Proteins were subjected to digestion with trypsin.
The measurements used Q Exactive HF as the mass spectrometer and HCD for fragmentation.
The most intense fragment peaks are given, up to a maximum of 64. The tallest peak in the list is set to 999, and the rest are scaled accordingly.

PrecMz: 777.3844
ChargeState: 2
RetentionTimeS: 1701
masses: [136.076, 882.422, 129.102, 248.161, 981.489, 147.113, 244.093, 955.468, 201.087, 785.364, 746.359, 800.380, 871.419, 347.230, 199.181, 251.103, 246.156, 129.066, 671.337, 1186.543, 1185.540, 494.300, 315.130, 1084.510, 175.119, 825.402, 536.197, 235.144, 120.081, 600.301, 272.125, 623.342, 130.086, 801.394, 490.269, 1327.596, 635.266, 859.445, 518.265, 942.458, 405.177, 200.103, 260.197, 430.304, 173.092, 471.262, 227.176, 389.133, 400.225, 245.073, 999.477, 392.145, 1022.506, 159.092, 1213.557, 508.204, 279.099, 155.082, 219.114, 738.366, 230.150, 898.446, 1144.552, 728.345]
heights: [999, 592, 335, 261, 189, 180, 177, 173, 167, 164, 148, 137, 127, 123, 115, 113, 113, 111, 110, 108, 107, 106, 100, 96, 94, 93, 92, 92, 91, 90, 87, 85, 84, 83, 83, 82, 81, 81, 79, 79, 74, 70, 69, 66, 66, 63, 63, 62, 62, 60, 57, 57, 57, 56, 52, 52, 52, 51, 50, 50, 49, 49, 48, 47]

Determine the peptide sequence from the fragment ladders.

At charge 2+, a precursor m/z of 777.3844 gives a neutral mass of 1552.754 Da.

Series: y; read from: C-terminus; start: water plus a proton (19.018):
y1 175.119: +156.101 = R
y2 246.156: +71.037 = A
y 728.345: +482.189 = a gap of unknown composition
y 785.364: +57.019 = G
y 898.446: +113.082 = L/I
y 955.468: +57.022 = G
y 1084.510: +129.042 = E
y 1213.557: +129.047 = E
y 1327.596: +114.039 = N
Delta mass, final y ion to intact peptide (MH+): 226.17 = perhaps L/I + L/I

So far the sequence reads [226.17 Da]NEEGLG[482.189 Da]AR, with masses in place of the unread parts. L is written for L/I.

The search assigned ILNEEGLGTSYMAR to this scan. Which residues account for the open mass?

226.17 = IL (calculated 226.168)
482.189 = TSYM (calculated 482.184)
Calculated mass 1552.756 Da; observed 1552.754 Da.

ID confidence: secure
Annotation:
136.076: Y immonium
955.468: y9
785.364: y7
199.181: a2
246.156: y2
1084.510: y10
175.119: y1
1327.596: y12
227.176: b2
1213.557: y11
898.446: y8
728.345: y6